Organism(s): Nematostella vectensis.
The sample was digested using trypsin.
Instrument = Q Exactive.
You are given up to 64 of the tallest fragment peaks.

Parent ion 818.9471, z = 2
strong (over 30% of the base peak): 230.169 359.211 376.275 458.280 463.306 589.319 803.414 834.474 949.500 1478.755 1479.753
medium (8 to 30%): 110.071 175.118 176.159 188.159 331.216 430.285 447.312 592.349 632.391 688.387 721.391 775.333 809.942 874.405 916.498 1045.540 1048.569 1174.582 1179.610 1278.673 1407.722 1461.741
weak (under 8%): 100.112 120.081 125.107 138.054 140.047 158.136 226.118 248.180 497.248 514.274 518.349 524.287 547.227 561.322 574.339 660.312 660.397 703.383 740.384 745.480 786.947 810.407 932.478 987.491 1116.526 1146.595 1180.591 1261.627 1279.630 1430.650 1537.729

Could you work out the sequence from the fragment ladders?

A precursor at m/z 818.9471 with charge 2+ means a neutral mass of 1635.880 Da.

The y ladder begins at 19.018 (water plus a proton) and is read from the C-terminus:
y1 376.275: +357.257 = K(+229.16)
y2 463.306: +87.031 = S
y3 592.349: +129.043 = E
y4 721.391: +129.042 = E
y5 834.474: +113.083 = L/I
y6 949.500: +115.026 = D
y7 1048.569: +99.069 = V
y8 1179.610: +131.041 = M
y9 1278.673: +99.063 = V
From: last y ion; to: whole peptide (MH+); difference: 358.21 = E with the terminal +229.16

Take a proton (1.007) as the start and read the b series from the N-terminus:
b1 359.211: +358.204 = E with the terminal +229.16
b2 458.280: +99.069 = V
b3 589.319: +131.039 = M
b4 688.387: +99.068 = V
b5 803.414: +115.027 = D
b6 916.498: +113.084 = L/I
b7 1045.540: +129.042 = E
b8 1174.582: +129.042 = E
The whole peptide (MH+ - H2O) lies 444.29 above the last b ion, matching a gap, perhaps K(+229.16) + S

Peptide: [TMT6plex]-EVMVDLEESK[TMT6plex] | calculated mass: 1635.880 Da. These steps cannot tell L from I.

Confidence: 0.99
What each peak is:
230.17,whole tag
803.41,b5
359.21,b1
834.47,y5
589.32,b3
458.28,b2
463.31,y2
376.28,y1
949.50,y6
592.35,y3
1179.61,y8
688.39,b4
1048.57,y7
1045.54,b7
331.22,a1
1278.67,y9
721.39,y4
1174.58,b8
916.50,b6
430.29,a2
809.94,precursor-H2O++
561.32,a3
660.40,a4
1146.60,a8
932.48,y6-NH3
703.38,y4-H2O
574.34,y3-H2O